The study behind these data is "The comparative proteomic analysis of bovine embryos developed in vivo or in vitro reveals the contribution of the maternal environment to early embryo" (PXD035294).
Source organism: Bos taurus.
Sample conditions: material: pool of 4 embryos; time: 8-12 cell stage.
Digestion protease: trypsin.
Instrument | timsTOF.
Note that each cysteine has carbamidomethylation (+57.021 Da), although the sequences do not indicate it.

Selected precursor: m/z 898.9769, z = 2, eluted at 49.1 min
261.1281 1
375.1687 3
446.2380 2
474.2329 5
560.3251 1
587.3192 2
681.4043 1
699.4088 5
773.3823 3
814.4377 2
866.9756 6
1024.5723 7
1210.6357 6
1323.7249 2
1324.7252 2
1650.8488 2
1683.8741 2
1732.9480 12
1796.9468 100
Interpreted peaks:
y6+	699.4088
y7+ +D	814.4377
y9+ +PI	1024.5723
y11+ +GE	1210.6357
y12+ +I	1323.7249
y15+ +M(+15.99)NV	1683.8741
b2+ +IM(+15.99)	261.1281
b3+ +N	375.1687
b4+ +V	474.2329
b5+ +I	587.3192
b7+ +GE	773.3823
b15+	1650.8488
y6-H2O+	681.4043
a4+	446.2380
precursor-CH4SO++	866.9756
precursor+	1796.9468
y12+ isotope	1324.7252
Best hit: IM(+15.99)NVIGEPIDERGPIK [very strong]
Modifications: oxidation on M2 | Formula: C78H133N21O25S | Theoretical neutral mass: 1795.9502 Da | Precursor error: -6.1 ppm | Matched intensity: 92% | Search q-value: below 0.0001 | Protein match: ATP synthase F(1) complex catalytic subunit beta, mitochondrial (ATP5F1B, P00829) | Position in protein: 144-159 | Precursor neutral mass: 1795.939 Da | Residues the ladder does not order: G6-E7, P8-I9, E11-I15